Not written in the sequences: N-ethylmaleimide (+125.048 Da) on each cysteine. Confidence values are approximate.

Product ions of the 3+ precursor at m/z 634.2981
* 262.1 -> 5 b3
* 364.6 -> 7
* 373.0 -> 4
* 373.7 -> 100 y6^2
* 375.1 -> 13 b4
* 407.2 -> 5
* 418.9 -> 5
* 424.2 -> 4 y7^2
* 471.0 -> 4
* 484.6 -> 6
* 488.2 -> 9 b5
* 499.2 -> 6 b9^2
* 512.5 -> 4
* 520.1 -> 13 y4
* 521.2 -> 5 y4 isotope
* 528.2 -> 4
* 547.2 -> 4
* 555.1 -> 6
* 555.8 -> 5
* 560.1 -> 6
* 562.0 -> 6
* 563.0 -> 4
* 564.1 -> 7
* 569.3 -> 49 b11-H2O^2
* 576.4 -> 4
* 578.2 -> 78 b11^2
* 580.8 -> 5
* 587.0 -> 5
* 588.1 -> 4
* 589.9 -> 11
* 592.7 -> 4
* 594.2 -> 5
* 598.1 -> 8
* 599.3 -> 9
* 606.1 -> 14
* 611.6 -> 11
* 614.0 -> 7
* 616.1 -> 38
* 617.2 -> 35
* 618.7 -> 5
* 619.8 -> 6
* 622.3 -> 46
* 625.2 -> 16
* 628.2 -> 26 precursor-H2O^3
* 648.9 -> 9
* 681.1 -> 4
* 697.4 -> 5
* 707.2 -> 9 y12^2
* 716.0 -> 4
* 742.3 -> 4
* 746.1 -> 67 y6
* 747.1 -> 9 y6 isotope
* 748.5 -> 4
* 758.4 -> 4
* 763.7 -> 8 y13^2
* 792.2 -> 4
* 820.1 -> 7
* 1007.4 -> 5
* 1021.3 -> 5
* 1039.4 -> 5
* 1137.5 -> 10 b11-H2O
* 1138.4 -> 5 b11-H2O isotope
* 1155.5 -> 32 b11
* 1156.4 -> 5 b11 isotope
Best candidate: GGFILAHWDGTPETEDR (confidence 99%)
Formula: C84H121N23O28 | Precursor mass error: -1.4 ppm | Share of listed intensity explained: 55% | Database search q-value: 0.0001 | Order taken from the database: G1-F3, A6-D9, P12-E13, T14-R17

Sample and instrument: The digesting enzyme was trypsin. For these measurements the instrument was Orbitrap Fusion Lumos and fragmentation was done by CID. The fragment scans are low resolution (about ±0.5 m/z).